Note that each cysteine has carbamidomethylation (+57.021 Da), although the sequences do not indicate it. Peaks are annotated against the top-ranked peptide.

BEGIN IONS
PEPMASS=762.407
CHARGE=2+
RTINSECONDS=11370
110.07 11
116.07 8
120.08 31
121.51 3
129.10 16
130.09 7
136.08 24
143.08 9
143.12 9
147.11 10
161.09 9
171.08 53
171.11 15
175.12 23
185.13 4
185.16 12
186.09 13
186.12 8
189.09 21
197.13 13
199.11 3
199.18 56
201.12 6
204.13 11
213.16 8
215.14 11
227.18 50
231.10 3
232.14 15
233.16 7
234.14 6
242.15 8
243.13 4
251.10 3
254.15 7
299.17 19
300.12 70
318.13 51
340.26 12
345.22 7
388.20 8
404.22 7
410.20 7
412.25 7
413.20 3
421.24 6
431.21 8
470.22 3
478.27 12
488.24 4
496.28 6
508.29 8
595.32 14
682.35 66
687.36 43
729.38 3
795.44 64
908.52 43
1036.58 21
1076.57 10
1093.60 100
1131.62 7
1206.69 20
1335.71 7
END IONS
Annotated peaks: [(175.12, "y1 +R"), (232.14, "y2 +G"), (345.22, "y3 +L"), (508.29, "y4 +Y"), (595.32, "y5 +S"), (682.35, "y6 +S"), (795.44, "y7 +I"), (908.52, "y8 +L"), (1036.58, "y9 +Q"), (1093.60, "y10 +G"), (1206.69, "y11 +I"), (189.09, "b2 +ST"), (318.13, "b3 +E"), (431.21, "b4 +I"), (488.24, "b5 +G"), (729.38, "b7 +QL"), (1076.57, "y10-NH3"), (171.08, "b2-H2O"), (300.12, "b3-H2O"), (413.20, "b4-H2O"), (470.22, "b5-H2O"), (161.09, "a2"), (143.12, "int IG-CO"), (171.11, "int IG"), (186.09, "int GQ"), (199.18, "int LI-CO"), (201.12, "int IS"), (215.14, "int EI-CO"), (227.18, "int LI"), (231.10, "int TE"), (242.15, "int QL"), (243.13, "int EI"), (251.10, "int SY"), (299.17, "int IGQ"), (412.25, "int IGQL"), (136.08, "immonium Y")]
Proposed sequence: STEIGQLISSYLGR (0.99)
Modified residues: none
Source protein: dTMP kinase (DTYMK, A0A674GK06)
Species: Taeniopygia guttata

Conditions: The sample was obtained from Taeniopygia guttata. The study characterises the germline-restricted chromosome (GRC) of the zebra finch and tests whether GRC-linked gene paralogs are translated. Testes from seven males and ovaries from two females were analysed by gel-fractionated shotgun proteomics, searching for peptides specific to GRC-linked versus autosomal paralogs. Recorded for this sample: run type: fraction series; extract: RIPA buffer protein extract, SDS-PAGE in-gel tryptic digest. Proteins were cut into peptides with trypsin. Which instrument and fragmentation? Q Exactive and HCD.